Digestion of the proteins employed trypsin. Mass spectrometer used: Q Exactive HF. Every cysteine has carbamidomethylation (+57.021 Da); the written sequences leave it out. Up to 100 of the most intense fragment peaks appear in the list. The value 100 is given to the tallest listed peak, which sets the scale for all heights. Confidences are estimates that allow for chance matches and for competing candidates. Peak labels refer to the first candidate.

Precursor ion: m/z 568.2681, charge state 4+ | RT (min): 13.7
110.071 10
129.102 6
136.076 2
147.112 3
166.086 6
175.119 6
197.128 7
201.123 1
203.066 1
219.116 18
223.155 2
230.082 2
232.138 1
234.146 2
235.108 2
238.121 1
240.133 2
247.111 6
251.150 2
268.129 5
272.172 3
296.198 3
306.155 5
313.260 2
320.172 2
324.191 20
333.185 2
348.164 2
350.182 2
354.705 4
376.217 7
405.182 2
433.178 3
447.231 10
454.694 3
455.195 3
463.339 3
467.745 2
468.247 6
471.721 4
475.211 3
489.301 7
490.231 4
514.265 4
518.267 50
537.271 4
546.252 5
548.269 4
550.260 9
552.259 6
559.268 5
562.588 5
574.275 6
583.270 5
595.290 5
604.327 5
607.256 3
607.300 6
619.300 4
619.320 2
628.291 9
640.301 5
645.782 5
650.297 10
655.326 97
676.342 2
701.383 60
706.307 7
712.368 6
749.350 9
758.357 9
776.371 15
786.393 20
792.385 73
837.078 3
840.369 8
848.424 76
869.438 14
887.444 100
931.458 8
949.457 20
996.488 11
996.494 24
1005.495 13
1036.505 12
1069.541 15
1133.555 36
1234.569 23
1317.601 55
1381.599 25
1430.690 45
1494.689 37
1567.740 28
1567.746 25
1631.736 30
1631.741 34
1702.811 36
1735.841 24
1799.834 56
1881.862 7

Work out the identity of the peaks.
mz,ion
175.119,y1 +R
232.138,y2 +G
333.185,y3 +T
447.231,y4 +N
518.267,y5 +A
655.326,y6 +H
219.116,y6^3
792.385,y7 +H
1005.495,y9 +NV
1234.569,y11 +ND
1381.599,y12 +M[Oxidation]
1494.689,y13 +L
1631.741,y14 +H
1799.834,y16 +PA
324.191,b3 +[Gln->pyro-Glu]-QIV
776.371,b7
1317.601,y12-64
1430.690,y13-64
1567.746,y14-64
1735.841,y16-64
758.357,b7-18
197.128,a2
296.198,a3
223.155,HL-28 internal
247.111,VM[Oxidation] internal
251.150,HL internal
306.155,PAH internal
110.071,immonium H

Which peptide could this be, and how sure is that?
1. [Gln->pyro-Glu]-QIVM[Oxidation]PAHLM[Oxidation]NDNVHHANTGR | near certain, 99%

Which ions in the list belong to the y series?
y1, y2, y3, y4, y5, y6, y7, y9, y11, y12, y13, y14 and y16.

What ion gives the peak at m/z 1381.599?
The peak at m/z 1381.599 is y12: the last 12 residues (MNDNVHHANTGR), charge 1+.

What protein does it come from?
Uncharacterized protein (CHLRE_17g701700v5, A8IQB8), residues 293 to 312.